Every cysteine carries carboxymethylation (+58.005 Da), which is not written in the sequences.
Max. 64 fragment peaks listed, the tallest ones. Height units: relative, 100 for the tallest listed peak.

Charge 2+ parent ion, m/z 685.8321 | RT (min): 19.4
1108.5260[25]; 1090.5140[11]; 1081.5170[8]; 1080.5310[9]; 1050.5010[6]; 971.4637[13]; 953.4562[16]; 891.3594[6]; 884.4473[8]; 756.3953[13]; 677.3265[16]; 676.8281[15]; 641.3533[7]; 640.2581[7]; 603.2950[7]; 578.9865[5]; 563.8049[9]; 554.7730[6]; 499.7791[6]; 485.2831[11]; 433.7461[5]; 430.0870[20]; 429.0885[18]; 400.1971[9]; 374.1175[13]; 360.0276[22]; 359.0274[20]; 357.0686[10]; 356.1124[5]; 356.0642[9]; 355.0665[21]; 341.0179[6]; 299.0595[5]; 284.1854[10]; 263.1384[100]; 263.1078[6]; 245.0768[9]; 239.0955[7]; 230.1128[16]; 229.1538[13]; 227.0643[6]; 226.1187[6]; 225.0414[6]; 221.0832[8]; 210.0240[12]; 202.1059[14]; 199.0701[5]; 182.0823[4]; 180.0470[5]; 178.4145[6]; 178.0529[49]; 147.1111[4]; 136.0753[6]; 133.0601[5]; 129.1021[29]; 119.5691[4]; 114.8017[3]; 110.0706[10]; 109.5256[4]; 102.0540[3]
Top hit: EDELQDKIHPF (very strong)
PTMs: none; Molecular formula: C61H91N15O21; Theoretical neutral mass: 1369.6514 Da; Cleavages seen: 7 of 10; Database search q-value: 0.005; Species: Bos taurus; Measured neutral mass: 1369.650 Da; Specificity: one end was not made by the enzyme; Stretches of unproven order: E1-D2, D6-I8
Peak annotations:
  263.1384 y2
  1108.5260 b9
  677.3265 p-17^2+
  953.4562 b8-18
  676.8281 p-18^2+
  971.4637 b8
  374.1175 b3
  756.3953 y6
  1090.5140 b9-18
  110.0706 imm H
  400.1971 y3
  1080.5310 a9
  563.8049 y9^2+
  245.0768 b2
  884.4473 y7
  603.2950 b10^2+
  554.7730 b9^2+
  227.0643 b2-18
  356.1124 b3-18
  102.0540 a1

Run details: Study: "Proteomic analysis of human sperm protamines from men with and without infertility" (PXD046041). Sampled organism(s): Homo sapiens. Hypotonic sperm lysis, reduction/alkylation, HCl acid extraction and TCA precipitation of protamines; SDS-PAGE protamine 1/2 bands digested with trypsin, chymotrypsin or elastase; nanoLC C18 30 min gradient, Orbitrap Fusion Lumos data-dependent MS/MS. The sample: material: sperm; extract: acid-extracted protamines, gel bands of protamine 1 and 2. Peptides were generated by digestion with chymotrypsin. Measurements were performed with Orbitrap Fusion Lumos as the instrument.